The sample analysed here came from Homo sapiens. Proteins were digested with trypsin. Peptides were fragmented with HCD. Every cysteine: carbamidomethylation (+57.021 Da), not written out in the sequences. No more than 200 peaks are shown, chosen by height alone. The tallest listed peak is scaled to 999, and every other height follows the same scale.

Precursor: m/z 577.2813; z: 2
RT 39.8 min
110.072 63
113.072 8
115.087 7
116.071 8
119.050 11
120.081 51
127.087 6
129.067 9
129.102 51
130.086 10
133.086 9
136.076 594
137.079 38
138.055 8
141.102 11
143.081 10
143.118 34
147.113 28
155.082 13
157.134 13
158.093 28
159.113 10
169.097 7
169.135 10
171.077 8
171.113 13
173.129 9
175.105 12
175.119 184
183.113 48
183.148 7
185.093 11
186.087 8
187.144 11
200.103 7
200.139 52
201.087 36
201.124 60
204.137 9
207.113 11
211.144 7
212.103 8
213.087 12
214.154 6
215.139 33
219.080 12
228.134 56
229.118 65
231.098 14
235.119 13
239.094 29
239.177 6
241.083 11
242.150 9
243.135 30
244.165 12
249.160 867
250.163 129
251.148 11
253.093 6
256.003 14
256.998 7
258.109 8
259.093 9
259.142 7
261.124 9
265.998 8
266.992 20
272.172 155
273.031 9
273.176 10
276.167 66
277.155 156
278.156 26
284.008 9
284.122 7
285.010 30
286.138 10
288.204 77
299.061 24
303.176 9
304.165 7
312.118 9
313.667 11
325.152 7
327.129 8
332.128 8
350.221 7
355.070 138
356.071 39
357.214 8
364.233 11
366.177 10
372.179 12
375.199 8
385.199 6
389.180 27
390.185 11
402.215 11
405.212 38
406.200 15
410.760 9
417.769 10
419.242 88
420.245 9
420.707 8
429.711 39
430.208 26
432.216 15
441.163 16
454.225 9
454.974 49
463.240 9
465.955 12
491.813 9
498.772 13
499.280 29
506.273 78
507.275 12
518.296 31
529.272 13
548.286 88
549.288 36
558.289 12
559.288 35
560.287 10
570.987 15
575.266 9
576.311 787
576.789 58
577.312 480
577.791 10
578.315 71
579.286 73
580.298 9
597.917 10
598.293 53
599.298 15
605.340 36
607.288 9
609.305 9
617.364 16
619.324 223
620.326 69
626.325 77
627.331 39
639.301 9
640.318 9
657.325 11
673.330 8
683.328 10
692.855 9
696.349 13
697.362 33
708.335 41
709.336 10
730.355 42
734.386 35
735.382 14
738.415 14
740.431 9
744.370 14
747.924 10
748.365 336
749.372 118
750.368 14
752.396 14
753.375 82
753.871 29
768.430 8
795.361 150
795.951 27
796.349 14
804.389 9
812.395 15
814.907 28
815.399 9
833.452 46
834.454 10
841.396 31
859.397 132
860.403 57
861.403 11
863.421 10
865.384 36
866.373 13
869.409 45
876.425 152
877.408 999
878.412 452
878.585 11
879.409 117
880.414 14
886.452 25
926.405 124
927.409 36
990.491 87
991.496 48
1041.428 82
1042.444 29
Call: YIQ[+0.9840]EAEMLR, probability 0.99
Precursor mass error: -0.4 ppm
Bonds covered: 8 of 8
Species: Homo sapiens
Neutral mass: 1152.548 Da
Annotated peaks: y7 877.408; a2 249.160; Imm-Y 136.076; y7 M+1 878.412; y6 748.365; y5 619.324; y1 175.119; b2 277.155; y7-18 859.397; a2 M+1 250.163; y6 M+1 749.372; y7 M+2 879.409; y3 419.242; y4 548.286; y8 990.491; y2 288.204; y5 M+1 620.326; y7-18 M+1 860.403; y8 M+1 991.496; y6-18 730.355; Imm-Y M+1 137.079; EA internal 201.087; y4 M+1 549.288; IQ[+0.9840]-28 internal 215.139; IQ[+0.9840] internal 243.135; y1-17 158.093; b2 M+1 278.156; b3 406.200; y7 M+3 880.414; Q[+0.9840]E-28 internal 231.098; IQ[+0.9840]E internal 372.179; y7-18 M+2 861.403; y3-17 402.215; Q[+0.9840]E-18 internal 241.083; y6-17^2 366.177; Q[+0.9840]E internal 259.093; y3 M+1 420.245; AEM internal 332.128; b2-18 259.142